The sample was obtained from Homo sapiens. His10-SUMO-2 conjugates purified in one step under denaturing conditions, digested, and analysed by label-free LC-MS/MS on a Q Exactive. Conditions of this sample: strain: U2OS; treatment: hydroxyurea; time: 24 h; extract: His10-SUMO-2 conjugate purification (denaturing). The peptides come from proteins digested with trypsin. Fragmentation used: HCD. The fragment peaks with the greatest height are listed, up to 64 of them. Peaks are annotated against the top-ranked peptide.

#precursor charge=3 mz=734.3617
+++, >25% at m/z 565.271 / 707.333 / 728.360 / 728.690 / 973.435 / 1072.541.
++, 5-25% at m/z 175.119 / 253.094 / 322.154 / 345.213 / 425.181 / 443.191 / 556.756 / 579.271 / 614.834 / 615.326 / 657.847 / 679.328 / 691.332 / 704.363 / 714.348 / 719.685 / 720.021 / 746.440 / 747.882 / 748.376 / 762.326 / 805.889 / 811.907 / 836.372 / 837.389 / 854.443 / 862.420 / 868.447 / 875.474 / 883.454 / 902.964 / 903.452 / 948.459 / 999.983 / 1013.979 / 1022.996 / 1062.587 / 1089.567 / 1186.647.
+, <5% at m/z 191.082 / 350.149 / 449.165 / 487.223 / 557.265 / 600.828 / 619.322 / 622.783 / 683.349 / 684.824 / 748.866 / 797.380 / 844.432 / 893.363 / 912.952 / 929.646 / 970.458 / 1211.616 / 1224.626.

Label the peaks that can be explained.
175.119 -> y_1; 443.191 -> b_4-H2O; 449.165 -> y_3-NH3; 487.223 -> y_7++; 556.756 -> y_8-NH3++; 557.265 -> b_5-NH3; 565.271 -> y_8++; 579.271 -> y_4; 614.834 -> b_10++; 622.783 -> y_9++; 679.328 -> y_10++; 683.349 -> b_11++; 707.333 -> y_5; 728.360 -> parent-H2O+++; 728.690 -> parent-NH3+++; 747.882 -> b_12++; 748.376 -> y_11-H2O++; 748.866 -> y_11-NH3++; 805.889 -> y_12-NH3++; 811.907 -> b_13++; 836.372 -> y_6; 844.432 -> b_7; 862.420 -> y_13-NH3++; 868.447 -> b_14++; 912.952 -> y_14-NH3++; 948.459 -> b_15++; 973.435 -> y_7; 1013.979 -> b_16++; 1072.541 -> b_9; 1211.616 -> b_10-NH3

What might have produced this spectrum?
- (pyro)-QFTTLNRLDRHEQIC(cam)MR - almost certain, 99%

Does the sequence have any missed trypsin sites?
Yes: after R7 and R10 (2 in all).

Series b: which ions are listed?
b7, b9, b10, b11, b12, b13, b14, b15 and b16.

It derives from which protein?
Zinc finger and BTB domain-containing protein 38 (ZBTB38, Q8NAP3), residues 379 to 395.